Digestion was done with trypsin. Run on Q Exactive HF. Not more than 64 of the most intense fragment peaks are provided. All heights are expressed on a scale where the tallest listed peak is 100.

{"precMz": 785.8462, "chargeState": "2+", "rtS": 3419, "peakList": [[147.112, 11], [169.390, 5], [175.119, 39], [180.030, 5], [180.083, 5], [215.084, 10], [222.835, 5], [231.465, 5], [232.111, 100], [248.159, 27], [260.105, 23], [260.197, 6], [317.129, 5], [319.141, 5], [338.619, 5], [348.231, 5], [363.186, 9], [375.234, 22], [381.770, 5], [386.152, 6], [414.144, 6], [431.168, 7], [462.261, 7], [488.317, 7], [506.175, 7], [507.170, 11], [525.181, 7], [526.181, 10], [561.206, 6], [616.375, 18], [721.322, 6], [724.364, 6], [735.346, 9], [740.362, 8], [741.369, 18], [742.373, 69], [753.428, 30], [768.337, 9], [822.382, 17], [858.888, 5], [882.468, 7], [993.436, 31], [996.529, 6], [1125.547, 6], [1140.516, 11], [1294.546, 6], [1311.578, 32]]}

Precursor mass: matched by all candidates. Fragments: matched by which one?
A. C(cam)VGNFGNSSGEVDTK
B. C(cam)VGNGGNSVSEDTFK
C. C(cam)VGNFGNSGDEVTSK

Result: A, C(cam)VGNFGNSSGEVDTK.

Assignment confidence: 99%
Marked peaks: y1 (147.112), y2 (248.159), y3 (363.186), y7 (735.346), y8 (822.382), y10 (993.436), y11 (1140.516), y13 (1311.578), b2 (260.105), b3 (317.129), b4 (431.168), y13-NH3 (1294.546), b4-NH3 (414.144), b5-NH3 (561.206), a2 (232.111), int. GNF (319.141)